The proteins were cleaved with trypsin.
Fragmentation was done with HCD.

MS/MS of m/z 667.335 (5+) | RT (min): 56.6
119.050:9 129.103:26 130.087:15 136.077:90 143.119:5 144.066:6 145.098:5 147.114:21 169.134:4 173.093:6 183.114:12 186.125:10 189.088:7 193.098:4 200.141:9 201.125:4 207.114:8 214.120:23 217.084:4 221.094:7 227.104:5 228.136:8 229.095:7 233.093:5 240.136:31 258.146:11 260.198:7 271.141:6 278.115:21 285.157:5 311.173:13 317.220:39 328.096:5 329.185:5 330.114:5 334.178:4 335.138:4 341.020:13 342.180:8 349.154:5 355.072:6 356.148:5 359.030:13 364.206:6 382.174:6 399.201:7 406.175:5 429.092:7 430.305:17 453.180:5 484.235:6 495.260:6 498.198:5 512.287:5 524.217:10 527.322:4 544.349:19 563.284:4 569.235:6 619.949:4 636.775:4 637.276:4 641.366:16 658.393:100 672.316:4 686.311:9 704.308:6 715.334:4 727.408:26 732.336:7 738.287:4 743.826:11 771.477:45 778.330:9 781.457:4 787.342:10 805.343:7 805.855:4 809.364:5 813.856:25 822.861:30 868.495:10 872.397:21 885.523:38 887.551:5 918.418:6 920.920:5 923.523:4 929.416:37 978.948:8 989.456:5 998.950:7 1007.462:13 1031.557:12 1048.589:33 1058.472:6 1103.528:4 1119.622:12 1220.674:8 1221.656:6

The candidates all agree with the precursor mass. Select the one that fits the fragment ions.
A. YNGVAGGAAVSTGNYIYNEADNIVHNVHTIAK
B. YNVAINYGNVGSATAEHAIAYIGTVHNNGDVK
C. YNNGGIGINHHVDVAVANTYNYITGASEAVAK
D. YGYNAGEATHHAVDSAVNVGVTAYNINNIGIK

YGYNAGEATHHAVDSAVNVGVTAYNINNIGIK, listed as D. How many b and y ions does each candidate match? 3 for A, 2 for B, 3 for C and 24 for D.

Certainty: 0.99
Identified fragments:
129.103,y1-18
130.087,y1-17
136.077,immonium Y
145.098,internal AT-28
147.114,y1
173.093,internal AT
183.114,internal VT-18
186.125,internal VN-28
193.098,a2
200.141,internal NI-28
201.125,internal VT
214.120,internal VN
221.094,b2
228.136,internal NI
229.095,internal NN
240.136,internal SAV-18
258.146,internal SAV
260.198,y2
271.141,internal NVG
278.115,internal YN
285.157,internal AVN
317.220,y3
329.185,internal GVTA
335.138,internal GYN
342.180,internal NIN
349.154,internal YNA
399.201,internal NNIG
406.175,internal GYNA
430.305,y4
498.198,b4
524.217,b10-17^2
527.322,y5-17
544.349,y5
569.235,b5
619.949,b18^3
636.775,b12^2
637.276,b12^2 13C
641.366,y6-17
658.393,y6
686.311,b13^2
743.826,b14^2
771.477,y7
778.330,b15-18^2
787.342,b15^2
813.856,b16-18^2
822.861,b16^2
868.495,y8-17
872.397,b17^2
885.523,y8
929.416,b18^2
978.948,b19^2
998.950,b20-17^2
1007.462,b20^2
1031.557,y9-17
1048.589,y9
1119.622,y10
1220.674,y11